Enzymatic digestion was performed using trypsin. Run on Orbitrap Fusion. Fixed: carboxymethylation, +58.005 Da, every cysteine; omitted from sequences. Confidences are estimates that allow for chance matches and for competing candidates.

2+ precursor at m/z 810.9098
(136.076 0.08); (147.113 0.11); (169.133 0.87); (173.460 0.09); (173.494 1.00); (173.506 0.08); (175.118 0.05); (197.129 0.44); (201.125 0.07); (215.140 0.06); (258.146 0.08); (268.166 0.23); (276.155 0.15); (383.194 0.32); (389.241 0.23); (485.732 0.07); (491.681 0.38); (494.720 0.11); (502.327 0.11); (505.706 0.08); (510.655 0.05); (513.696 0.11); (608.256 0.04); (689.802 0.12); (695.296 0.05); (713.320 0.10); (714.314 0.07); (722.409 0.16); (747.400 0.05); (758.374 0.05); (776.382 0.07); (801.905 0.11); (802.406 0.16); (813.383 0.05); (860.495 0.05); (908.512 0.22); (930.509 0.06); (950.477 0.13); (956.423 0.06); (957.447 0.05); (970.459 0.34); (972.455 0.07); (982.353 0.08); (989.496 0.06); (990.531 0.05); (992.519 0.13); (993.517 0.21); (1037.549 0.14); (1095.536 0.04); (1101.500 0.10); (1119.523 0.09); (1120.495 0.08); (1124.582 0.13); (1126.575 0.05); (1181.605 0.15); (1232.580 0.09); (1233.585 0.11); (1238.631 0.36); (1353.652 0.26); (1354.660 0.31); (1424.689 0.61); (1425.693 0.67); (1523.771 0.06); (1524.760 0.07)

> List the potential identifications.
PVADGGSEVSGYILEK
Conf.: 0.99

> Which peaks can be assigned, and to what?
y1 147.113; y2 276.155; y3 389.241; y4 502.327; y6 722.409; y8 908.512; y9 1037.549; y10 1124.582; y11 1181.605; y12 1238.631; y13 1353.652; y14 1424.689; y15 1523.771; b2 197.129; b3 268.166; b4 383.194; b8 713.320; b11 956.423; b13 1232.580; y2-H2O 258.146; b8-H2O 695.296; b12-H2O 1101.500; a2 169.133; parent-H2O(2+) 801.905; parent-NH3(2+) 802.406; immonium Y 136.076; b13 M+1 1233.585; y13 M+1 1354.660; y14 M+1 1425.693